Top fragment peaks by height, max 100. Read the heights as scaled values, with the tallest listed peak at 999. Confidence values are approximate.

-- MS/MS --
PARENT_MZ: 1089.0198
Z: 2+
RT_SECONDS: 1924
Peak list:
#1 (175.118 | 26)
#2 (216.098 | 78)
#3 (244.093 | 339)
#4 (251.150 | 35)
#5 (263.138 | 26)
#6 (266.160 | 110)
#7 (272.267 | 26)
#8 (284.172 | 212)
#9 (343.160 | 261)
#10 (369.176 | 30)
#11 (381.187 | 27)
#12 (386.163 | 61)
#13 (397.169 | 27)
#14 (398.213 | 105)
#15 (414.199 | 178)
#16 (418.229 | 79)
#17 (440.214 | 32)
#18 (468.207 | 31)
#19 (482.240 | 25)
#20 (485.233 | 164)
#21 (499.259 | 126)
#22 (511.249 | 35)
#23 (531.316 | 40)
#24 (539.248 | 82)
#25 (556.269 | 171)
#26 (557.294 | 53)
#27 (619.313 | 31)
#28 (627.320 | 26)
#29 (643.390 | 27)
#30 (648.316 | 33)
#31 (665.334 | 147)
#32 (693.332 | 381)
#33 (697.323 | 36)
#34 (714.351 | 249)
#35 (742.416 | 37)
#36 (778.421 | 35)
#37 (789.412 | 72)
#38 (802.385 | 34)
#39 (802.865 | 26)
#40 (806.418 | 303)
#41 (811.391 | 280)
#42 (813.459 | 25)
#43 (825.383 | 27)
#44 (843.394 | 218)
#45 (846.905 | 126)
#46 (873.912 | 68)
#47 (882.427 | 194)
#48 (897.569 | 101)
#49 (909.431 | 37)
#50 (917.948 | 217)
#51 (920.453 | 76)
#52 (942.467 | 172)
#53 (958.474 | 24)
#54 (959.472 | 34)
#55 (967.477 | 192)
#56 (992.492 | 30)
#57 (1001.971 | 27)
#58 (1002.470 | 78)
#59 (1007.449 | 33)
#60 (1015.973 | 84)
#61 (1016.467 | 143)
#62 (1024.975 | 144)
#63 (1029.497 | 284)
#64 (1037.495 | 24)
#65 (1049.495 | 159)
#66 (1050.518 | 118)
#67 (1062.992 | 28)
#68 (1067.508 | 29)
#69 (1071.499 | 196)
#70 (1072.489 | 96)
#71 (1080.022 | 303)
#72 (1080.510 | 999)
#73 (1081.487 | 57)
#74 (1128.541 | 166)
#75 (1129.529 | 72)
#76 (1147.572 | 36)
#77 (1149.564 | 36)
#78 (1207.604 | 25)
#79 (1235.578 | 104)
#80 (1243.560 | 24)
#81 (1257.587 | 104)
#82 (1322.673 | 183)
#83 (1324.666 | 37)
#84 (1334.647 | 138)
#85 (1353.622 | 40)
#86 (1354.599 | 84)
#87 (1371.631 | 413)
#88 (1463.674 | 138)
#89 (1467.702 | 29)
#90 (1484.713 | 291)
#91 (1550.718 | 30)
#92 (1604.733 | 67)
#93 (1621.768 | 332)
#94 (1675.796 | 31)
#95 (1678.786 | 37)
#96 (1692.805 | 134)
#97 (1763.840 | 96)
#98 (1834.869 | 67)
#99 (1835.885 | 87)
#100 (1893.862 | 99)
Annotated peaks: 216.098 a2, 244.093 b2, 251.150 internal HI, 266.160 y2-H2O, 284.172 y2, 343.160 b3, 381.187 y3-NH3, 397.169 b4-NH3, 398.213 y3, 414.199 b4, 468.207 b5-NH3, 482.240 y4-NH3, 485.233 b5, 499.259 y4, 539.248 b6-NH3, 556.269 b6, 627.320 y5, 665.334 a7, 693.332 b7, 697.323 y6-NH3, 714.351 y6, 778.421 a8, 802.385 y13-H2O 2+, 802.865 y13-NH3 2+, 806.418 b8, 811.391 y13 2+, 825.383 y7-H2O, 843.394 y7, 846.905 y14 2+, 873.912 y15-NH3 2+, 882.427 y15 2+, 909.431 y16-NH3 2+, 917.948 y16 2+, 920.453 b9, 942.467 y8, 958.474 y17-H2O 2+, 967.477 y17 2+, 1007.449 b18-NH3 2+, 1015.973 b18 2+, 1016.467 b18 2+ isotope, 1049.495 b10, 1080.022 prec-H2O 2+, 1080.510 prec-NH3 2+, 1128.541 y9, 1235.578 b11, 1257.587 y10, 1334.647 b12, 1353.622 y11-H2O, 1354.599 y11-NH3, 1371.631 y11, 1463.674 b13, 1467.702 y12-NH3, 1484.713 y12, 1550.718 b14, 1604.733 y13-NH3, 1621.768 y13, 1675.796 y14-NH3, 1678.786 b15, 1692.805 y14, 1763.840 y15, 1834.869 y16, 1835.885 y16 isotope, 1893.862 b17
Proposed sequence: NEVAAAHINEWVESQTNHK
P(correct): 0.99
Calculated monoisotopic mass: 2176.0297 Da
Precursor mass error: -2.2 ppm
Matched intensity: 80%
Stretches of unproven order: N1-E2

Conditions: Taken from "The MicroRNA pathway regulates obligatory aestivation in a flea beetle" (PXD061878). The sample was taken from Psylliodes chrysocephalus. Sample conditions: material: whole body, adult females (pool of 4). Proteolysis was carried out with trypsin. Spectra were acquired by HCD fragmentation; the instrument was Q Exactive.